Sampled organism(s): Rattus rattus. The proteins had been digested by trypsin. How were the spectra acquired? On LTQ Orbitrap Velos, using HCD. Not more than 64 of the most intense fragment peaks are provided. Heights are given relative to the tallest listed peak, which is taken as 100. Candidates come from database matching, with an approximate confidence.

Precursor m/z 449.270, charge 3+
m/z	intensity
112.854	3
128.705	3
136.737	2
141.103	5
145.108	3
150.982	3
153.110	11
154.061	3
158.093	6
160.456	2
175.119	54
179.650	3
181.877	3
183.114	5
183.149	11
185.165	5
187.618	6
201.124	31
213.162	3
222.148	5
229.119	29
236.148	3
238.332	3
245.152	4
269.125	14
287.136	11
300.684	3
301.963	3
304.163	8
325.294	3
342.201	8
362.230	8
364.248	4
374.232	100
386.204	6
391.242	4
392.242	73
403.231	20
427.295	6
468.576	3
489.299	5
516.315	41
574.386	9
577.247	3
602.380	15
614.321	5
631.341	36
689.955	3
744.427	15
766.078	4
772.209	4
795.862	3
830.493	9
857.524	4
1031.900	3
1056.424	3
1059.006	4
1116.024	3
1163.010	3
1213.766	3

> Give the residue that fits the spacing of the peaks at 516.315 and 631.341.
Difference 115.026, in line with aspartate (D) (residue mass 115.027).

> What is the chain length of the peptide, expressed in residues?
Length: 9 residues.

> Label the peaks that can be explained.
175.119 -> y1, 304.163 -> y2, 403.231 -> y3, 516.315 -> y4, 631.341 -> y5, 744.427 -> y6, 392.242 -> b1, 489.299 -> b2, 602.380 -> b3, 830.493 -> b5, 158.093 -> y1-NH3, 287.136 -> y2-NH3, 386.204 -> y3-NH3, 614.321 -> y5-NH3, 364.248 -> a1, 574.386 -> a3, 185.165 -> int. IV-CO, 201.124 -> int. LD-CO, 213.162 -> int. IV, 229.119 -> int. LD, 342.201 -> int. LLD

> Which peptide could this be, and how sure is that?
1. [iTRAQ8plex]-SPLLDIVER [99%]

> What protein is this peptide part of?
Twinfilin-1 (Twf1, Q5RJR2, Rattus norvegicus), residues 277 to 285.